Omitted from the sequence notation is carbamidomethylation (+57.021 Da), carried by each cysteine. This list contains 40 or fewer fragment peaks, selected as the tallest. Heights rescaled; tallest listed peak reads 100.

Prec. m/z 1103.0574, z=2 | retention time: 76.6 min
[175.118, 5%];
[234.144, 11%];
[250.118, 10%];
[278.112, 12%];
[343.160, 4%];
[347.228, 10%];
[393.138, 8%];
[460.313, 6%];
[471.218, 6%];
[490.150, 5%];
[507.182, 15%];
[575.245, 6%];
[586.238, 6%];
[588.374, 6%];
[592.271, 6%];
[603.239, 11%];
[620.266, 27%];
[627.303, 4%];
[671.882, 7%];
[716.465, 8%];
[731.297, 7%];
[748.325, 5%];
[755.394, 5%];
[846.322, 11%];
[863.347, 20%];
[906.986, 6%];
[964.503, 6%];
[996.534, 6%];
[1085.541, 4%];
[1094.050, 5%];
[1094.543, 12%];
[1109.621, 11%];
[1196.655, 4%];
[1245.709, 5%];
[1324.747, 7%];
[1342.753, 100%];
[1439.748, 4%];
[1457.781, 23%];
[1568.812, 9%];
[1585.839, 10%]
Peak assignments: 234.144 y2, 347.228 y3, 460.313 y4, 588.374 y5, 716.465 y6, 1245.709 y11, 1342.753 y12, 671.882 y12^2, 1457.781 y13, 1585.839 y14, 906.986 y16^2, 964.503 y17^2, 278.112 b2, 393.138 b3, 507.182 b4, 620.266 b5, 748.325 b6, 863.347 b7, 1324.747 y12-18, 1568.812 y14-17, 490.150 b4-17, 603.239 b5-17, 731.297 b6-17, 846.322 b7-17, 250.118 a2, 592.271 a5, 1094.050 prec-18^2, 1094.543 prec-17^2, 343.160 int. DNL, 471.218 int. DNLQ
Best candidate: NYDNLQDPGTEEIKQLLSK
How sure: 99%
Modifications: none
Theoretical neutral mass: 2204.0961 Da
Mass error: +1.9 ppm
Matched intensity: 87%
Bond coverage: 12 of 18

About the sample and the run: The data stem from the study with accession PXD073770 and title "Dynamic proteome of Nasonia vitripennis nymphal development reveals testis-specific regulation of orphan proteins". The biological source of the sample is Nasonia vitripennis. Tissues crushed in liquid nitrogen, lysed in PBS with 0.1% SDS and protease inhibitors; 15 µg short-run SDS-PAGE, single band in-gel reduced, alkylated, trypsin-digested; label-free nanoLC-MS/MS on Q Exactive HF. Protease used: trypsin. Analysis was carried out on Q Exactive HF.